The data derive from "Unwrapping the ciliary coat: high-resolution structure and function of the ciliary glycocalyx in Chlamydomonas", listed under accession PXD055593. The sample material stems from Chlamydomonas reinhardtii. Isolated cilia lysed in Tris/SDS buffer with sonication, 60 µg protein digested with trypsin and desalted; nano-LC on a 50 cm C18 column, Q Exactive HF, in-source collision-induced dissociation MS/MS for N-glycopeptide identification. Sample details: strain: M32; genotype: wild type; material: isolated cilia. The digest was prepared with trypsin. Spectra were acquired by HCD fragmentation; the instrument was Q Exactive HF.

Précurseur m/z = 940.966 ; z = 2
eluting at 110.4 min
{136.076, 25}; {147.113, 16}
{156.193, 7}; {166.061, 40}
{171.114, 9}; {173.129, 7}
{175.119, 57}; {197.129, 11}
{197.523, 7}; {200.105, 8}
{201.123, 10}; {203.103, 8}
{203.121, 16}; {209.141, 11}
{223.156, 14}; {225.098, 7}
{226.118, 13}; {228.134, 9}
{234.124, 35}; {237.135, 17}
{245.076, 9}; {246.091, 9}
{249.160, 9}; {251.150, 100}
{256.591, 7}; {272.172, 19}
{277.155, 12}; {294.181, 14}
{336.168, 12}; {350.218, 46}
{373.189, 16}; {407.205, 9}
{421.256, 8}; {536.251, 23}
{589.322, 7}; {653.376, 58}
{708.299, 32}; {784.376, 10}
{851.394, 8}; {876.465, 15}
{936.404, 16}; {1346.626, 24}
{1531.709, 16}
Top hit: IHVANPVVDLDGDEMTR
Conf.: 0.99
PTMs: none
Molecular formula: C79H129N23O28S
Calculated mass: 1879.9098 Da
Intensity explained: 49%
Backbone bonds with an ion: 9 of 16
Protein match: Isocitrate dehydrogenase [NADP] (CHLRE_04g214500v5, A0A2K3DTT8)
Residues: 35-51
Protein's organism: Chlamydomonas reinhardtii
Precursor neutral mass: 1879.917 Da
Stretches of unproven order: I1-H2, P6-D9, L10-D11, G12-D13, M15-T16
Peak annotations:
{136.076, 25} (unassigned); {147.113, 16} (unassigned)
{156.193, 7} (unassigned); {166.061, 40} (unassigned)
{171.114, 9} (int. VA); {173.129, 7} (unassigned)
{175.119, 57} (y1); {197.129, 11} (int. PV)
{197.523, 7} (unassigned); {200.105, 8} (unassigned)
{201.123, 10} (unassigned); {203.103, 8} (unassigned)
{203.121, 16} (unassigned); {209.141, 11} (int. HV-28)
{223.156, 14} (a2); {225.098, 7} (unassigned)
{226.118, 13} (unassigned); {228.134, 9} (unassigned)
{234.124, 35} (unassigned); {237.135, 17} (int. HV)
{245.076, 9} (int. DE); {246.091, 9} (unassigned)
{249.160, 9} (unassigned); {251.150, 100} (b2)
{256.591, 7} (unassigned); {272.172, 19} (unassigned)
{277.155, 12} (unassigned); {294.181, 14} (unassigned)
{336.168, 12} (unassigned); {350.218, 46} (b3)
{373.189, 16} (unassigned); {407.205, 9} (y3)
{421.256, 8} (b4); {536.251, 23} (y4)
{589.322, 7} (unassigned); {653.376, 58} (unassigned)
{708.299, 32} (y6); {784.376, 10} (unassigned)
{851.394, 8} (unassigned); {876.465, 15} (unassigned)
{936.404, 16} (y8); {1346.626, 24} (y12)
{1531.709, 16} (y14)